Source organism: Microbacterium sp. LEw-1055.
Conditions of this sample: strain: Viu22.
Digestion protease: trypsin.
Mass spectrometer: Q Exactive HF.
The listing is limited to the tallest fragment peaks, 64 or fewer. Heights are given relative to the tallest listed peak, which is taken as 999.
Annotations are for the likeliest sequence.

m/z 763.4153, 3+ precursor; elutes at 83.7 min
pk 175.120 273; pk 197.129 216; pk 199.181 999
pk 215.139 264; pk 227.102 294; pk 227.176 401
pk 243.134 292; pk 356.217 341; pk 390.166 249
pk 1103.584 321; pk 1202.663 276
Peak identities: y1 +R (175.120), y10 (1103.584), y11 +V (1202.663), b2 +LL (227.176), b3 +E (356.217), a2 (199.181), internal-LE-28 (215.139), internal-EP (227.102), internal-LE (243.134), internal-PEY (390.166)
Proposed sequence: LLEIEPEYVVC(cam)SNGAVVLKR
Confidence in the match: 0.90
Not ruled out: n/a
Modifications: carbamidomethylation on C11 | Calculated monoisotopic mass: 2287.2246 Da | Bond coverage: 5 of 19 | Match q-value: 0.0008